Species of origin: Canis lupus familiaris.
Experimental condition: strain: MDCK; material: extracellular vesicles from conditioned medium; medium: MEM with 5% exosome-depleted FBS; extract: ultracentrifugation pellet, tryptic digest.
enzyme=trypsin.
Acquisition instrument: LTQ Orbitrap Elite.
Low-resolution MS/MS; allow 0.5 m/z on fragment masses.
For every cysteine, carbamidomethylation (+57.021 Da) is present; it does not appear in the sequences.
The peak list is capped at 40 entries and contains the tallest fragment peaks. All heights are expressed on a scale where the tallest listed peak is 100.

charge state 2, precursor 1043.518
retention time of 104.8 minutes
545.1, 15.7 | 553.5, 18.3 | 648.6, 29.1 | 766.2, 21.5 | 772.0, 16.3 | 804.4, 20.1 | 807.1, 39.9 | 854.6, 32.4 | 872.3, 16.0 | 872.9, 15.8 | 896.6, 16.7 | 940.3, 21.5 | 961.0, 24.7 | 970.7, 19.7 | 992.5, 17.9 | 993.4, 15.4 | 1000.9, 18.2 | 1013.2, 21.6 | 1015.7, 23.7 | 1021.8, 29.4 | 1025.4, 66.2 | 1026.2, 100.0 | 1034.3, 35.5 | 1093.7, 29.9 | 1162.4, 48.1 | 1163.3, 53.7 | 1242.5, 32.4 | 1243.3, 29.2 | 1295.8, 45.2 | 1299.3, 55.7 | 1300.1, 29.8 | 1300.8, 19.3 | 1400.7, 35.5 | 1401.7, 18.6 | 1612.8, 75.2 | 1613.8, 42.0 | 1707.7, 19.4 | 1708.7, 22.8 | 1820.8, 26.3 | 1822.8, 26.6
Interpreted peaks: y8 at 940.3, y12 at 1400.7, y14 +PD at 1612.8, y14 2+ at 807.1, y15 2+ +M at 872.9, b18 2+ at 970.7, b6-H2O at 553.5, prec-H2O 2+ at 1034.3, y12 isotope at 1401.7, y14 isotope at 1613.8
Ranking: {"ATAVMPDGQFKDLSLSDYK": 0.90}
PTMs: none | Elemental formula: C92H144N22O31S | Cleavages seen: 5 of 18 | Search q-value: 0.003 | Protein's organism: Canis lupus